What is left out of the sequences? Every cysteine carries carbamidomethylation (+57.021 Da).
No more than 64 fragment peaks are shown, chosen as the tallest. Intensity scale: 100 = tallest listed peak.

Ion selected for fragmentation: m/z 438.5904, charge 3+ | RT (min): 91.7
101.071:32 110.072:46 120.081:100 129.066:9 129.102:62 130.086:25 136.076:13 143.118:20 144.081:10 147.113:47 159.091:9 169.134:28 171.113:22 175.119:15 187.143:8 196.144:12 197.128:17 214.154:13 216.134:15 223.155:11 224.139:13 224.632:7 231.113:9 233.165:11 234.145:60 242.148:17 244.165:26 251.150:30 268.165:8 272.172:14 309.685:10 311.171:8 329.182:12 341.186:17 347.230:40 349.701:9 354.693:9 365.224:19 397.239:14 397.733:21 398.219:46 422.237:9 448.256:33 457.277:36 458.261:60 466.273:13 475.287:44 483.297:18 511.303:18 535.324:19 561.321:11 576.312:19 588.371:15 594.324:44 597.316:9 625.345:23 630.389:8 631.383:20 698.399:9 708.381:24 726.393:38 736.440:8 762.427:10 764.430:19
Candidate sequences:
- FLHLNTLQLSK (0.99)
Elemental formula: C61H100N16O16
Explained intensity: 60%
Cleavages seen: 8 of 10
Residues the ladder does not order: F1-H3
Fragment ions:
immonium Q: 101.07
immonium H: 110.07
immonium F: 120.08
y1-18: 129.10
y1-17: 130.09
y1: 147.11
LQ-28 internal: 214.15
y2-18: 216.13
LH-28 internal: 223.16
a2: 233.17
y2: 234.15
LQ internal: 242.15
LH internal: 251.15
LNT-18 internal: 311.17
LNT internal: 329.18
y3: 347.23
b6-18(2+): 354.69
b3: 398.22
y4-18: 457.28
y4-17: 458.26
y4: 475.29
b4: 511.30
y5: 588.37
b5: 625.35
a6: 698.40
b6-18: 708.38
b6: 726.39

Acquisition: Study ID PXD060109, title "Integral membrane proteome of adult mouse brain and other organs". Sample organism: Mus musculus. Protease used: trypsin.